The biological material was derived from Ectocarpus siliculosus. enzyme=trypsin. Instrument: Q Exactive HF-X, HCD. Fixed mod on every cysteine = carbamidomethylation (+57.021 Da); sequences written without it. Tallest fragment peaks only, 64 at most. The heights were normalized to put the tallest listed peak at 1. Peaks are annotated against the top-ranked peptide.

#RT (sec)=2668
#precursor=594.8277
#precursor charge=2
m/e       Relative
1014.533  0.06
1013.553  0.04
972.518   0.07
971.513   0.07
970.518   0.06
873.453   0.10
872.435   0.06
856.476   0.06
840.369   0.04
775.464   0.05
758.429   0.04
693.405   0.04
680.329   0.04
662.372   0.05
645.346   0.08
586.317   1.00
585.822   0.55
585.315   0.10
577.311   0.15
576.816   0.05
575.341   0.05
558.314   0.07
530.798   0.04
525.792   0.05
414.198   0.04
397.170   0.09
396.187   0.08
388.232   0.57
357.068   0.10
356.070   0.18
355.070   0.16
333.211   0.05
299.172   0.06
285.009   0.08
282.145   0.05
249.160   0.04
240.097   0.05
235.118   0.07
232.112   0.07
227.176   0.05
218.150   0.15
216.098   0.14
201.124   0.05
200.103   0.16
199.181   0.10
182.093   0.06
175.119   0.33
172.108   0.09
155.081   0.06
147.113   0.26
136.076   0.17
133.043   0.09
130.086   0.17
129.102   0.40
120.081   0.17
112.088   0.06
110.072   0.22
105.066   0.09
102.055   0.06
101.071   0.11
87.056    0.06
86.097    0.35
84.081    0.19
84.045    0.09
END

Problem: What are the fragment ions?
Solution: y(1) 175.119, y(4) 575.341, y(5) 662.372, y(6) 775.464, y(6)^2+ 388.232, y(9)^2+ 530.798, b(2) 200.103, b(3) 299.172, b(4) 414.198, b(9) 1014.533, y(4)-NH3 558.314, y(5)-NH3 645.346, y(6)-NH3 758.429, y(7)-NH3 873.453, y(8)-NH3 972.518, b(2)-H2O 182.093, b(3)-NH3 282.145, b(4)-H2O 396.187, b(4)-NH3 397.170, a(1) 101.071, a(2) 172.108, precursor-H2O^2+ 585.822, precursor-NH3^2+ 586.317, int(LS) 201.124, imm Q-NH3 84.045, imm L/I 86.097, imm R-NH3 112.088, imm F 120.081

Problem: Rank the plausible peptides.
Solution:
- QAVDLSPFRR | firm

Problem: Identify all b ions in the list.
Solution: b2, b3, b4 and b9.

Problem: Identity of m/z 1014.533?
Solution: m/z 1014.533 is assigned as b(9), that is, the first 9 residues (QAVDLSPFR), charge 1+.

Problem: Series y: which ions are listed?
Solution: y1, y4, y5, y6 and y9.

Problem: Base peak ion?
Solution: That's precursor-NH3^2+ at m/z 586.317, in other words the whole peptide after loss of ammonia.